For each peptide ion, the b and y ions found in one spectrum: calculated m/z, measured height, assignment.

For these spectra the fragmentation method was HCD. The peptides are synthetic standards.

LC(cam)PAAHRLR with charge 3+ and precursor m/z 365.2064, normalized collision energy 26
175.119 30 y1+
274.122 50 b2+
326.704 20 y5++
362.222 40 y6++
410.749 999 y7++
490.764 150 y8++

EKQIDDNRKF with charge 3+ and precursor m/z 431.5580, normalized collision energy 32
166.086 480 y1+
258.145 80 b2+
282.666 589 y4++
294.181 90 y2+
340.180 400 y5++
386.203 140 b3+
397.693 330 y6++
450.282 130 y3+
454.235 290 y7++
500.246 70 b8++
518.265 90 y8++
564.325 709 y4+
582.312 60 y9++
679.352 420 y5+
794.379 999 y6+
907.463 190 y7+
1035.522 30 y8+

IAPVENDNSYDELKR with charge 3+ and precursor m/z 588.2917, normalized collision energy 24
185.128 214 b2+
627.291 36 y10++
691.813 250 y11++
741.347 143 y12++
789.873 999 y13++
825.392 107 y14++

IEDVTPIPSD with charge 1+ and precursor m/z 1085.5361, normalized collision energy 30
221.077 20 y2+
243.134 60 b2+
318.130 999 y3+
358.161 180 b3+
431.214 20 y4+
457.229 60 b4+
528.266 130 y5+
558.277 120 b5+
629.314 50 y6+
655.330 150 b6+
768.414 50 b7+

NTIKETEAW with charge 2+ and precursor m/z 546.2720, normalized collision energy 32
205.097 999 y1+
216.098 220 b2+
276.134 360 y2+
329.182 140 b3+
457.277 20 b4+
506.225 20 y4+
586.320 90 b5+
687.367 70 b6+
763.362 150 y6+
816.410 140 b7+
876.446 140 y7+
887.447 110 b8+
977.494 10 y8+

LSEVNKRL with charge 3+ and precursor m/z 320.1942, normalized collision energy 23
201.123 20 b2+
265.674 10 y4++
288.203 20 y2+
315.208 100 y5++
379.730 70 y6++
414.240 20 b7++
416.298 30 y3+
423.246 999 y7++
530.341 130 y4+
629.409 160 y5+

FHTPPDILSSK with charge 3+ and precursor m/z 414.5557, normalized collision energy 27
147.113 210 y1+
217.634 80 y4++
234.145 320 y2+
242.121 10 b4++
274.176 40 y5++
285.135 310 b2+
290.648 20 b5++
321.177 999 y3+
348.161 70 b6++
380.216 20 y7++
386.182 400 b3+
404.703 10 b7++
428.742 20 y8++
434.261 899 y4+
483.235 100 b4+
547.345 220 y5+
662.372 170 y6+
695.315 440 b6+
759.425 40 y7+
808.399 190 b7+

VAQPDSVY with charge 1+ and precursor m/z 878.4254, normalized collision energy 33
171.113 200 b2+
182.081 70 y1+
281.150 50 y2+
299.171 370 b3+
368.182 50 y3+
396.224 20 b4+
511.251 20 b5+
580.261 999 y5+
598.283 120 b6+
697.352 60 b7+
708.320 40 y6+

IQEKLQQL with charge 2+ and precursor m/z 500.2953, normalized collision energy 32
132.102 310 y1+
242.150 999 b2+
260.160 290 y2+
371.193 320 b3+
434.748 290 b7++
443.753 130 y7++
499.287 460 b4+
612.372 270 b5+
629.398 340 y5+
740.430 320 b6+
758.441 759 y6+
868.489 170 b7+
886.499 300 y7+